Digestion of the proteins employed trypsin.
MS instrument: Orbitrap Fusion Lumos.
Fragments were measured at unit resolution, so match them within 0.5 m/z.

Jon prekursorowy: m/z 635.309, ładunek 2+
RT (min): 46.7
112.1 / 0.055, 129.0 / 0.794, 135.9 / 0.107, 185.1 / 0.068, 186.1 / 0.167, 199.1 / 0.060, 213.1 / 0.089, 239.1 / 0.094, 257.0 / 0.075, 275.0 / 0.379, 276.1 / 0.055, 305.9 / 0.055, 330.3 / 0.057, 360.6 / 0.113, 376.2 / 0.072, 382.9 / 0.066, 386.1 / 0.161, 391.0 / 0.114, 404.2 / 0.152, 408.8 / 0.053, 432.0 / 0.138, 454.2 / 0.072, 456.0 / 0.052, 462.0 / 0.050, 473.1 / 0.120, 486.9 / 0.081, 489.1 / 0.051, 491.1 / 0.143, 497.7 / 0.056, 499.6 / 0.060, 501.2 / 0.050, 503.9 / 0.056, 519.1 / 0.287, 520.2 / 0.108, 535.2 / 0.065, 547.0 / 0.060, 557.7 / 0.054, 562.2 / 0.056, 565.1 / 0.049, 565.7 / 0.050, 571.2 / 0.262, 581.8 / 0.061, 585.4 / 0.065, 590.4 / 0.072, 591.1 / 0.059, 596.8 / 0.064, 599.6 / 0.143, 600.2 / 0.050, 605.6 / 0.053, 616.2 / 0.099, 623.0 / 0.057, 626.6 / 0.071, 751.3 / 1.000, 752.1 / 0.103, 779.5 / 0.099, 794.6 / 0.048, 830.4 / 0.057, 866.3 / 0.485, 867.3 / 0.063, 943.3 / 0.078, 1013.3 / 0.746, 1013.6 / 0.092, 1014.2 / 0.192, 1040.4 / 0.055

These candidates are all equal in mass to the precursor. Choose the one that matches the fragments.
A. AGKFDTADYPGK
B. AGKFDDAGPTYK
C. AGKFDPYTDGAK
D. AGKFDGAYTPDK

The answer is C.

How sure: confident, 99%
Peak identities: 129.0 (b2), 135.9 (Imm-Y), 239.1 (b3-H2O), 275.0 (y3), 386.1 (b4-H2O), 404.2 (b4), 473.1 (y5-H2O), 491.1 (y5), 501.2 (b5-H2O), 519.1 (b5), 520.2 (b5 M+1), 571.2 (y10++), 599.6 (y11++), 616.2 (b6), 751.3 (y7), 752.1 (y7 M+1), 866.3 (y8), 867.3 (y8 M+1), 1013.3 (y9)